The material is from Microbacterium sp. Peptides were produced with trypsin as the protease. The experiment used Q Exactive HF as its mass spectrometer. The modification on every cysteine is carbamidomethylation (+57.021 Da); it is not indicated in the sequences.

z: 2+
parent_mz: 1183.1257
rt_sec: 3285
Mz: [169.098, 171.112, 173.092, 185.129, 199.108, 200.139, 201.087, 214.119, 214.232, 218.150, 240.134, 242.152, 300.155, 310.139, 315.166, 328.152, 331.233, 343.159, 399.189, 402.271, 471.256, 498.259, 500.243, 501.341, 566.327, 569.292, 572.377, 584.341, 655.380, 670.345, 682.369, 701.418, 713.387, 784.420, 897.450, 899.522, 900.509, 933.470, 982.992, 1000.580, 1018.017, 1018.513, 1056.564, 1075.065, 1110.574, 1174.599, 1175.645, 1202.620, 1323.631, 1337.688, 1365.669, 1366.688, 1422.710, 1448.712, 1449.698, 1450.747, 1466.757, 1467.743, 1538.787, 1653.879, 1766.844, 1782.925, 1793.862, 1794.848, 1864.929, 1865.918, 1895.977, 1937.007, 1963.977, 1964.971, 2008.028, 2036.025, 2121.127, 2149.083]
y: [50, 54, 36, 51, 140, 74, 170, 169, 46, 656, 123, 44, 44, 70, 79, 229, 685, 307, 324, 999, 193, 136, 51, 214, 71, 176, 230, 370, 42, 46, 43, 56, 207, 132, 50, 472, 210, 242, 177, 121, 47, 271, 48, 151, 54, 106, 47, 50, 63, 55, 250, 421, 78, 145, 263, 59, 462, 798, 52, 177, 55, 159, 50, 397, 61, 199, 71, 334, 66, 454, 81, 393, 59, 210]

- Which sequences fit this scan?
  AAAEKIEADRFYTPTEAVALAK (confidence 0.99)

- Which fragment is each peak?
  y2: 218.15
y3: 331.23
y4: 402.27
y5: 501.34
y6: 572.38
y7: 701.42
y9: 899.52
y10: 1000.58
b3: 214.12
b4: 343.16
b5: 471.26
b6: 584.34
b7: 713.39
b8: 784.42
b11: 1202.62
b12: 1365.67
b16: 1793.86
b16(2+): 897.45
b17: 1864.93
b18: 1963.98
b19(2+): 1018.02
y2-18: 200.14
b6-18: 566.33
b13-18: 1448.71
b13-17: 1449.70
a4: 315.17
a12: 1337.69
prec-17(2+): 1174.60
internal AV: 171.11
internal AE-28: 173.09
internal AL: 185.13
internal TP: 199.11
internal AE: 201.09
internal AVA: 242.15
internal TPT: 300.16
internal PTE-18: 310.14
internal PTE: 328.15
internal PTEA: 399.19
internal PTEAV: 498.26
internal PTEAVA: 569.29

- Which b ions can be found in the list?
  b3, b4, b5, b6, b7, b8, b11, b12, b16, b17, b18 and b19.

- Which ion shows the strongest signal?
  mz=402.271; ion=y4; description=the last 4 residues (ALAK), charge 1+

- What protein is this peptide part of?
  50S ribosomal protein L1 (rplA, A0ACD4B4H9, Microbacterium maritypicum), residues 10 to 31.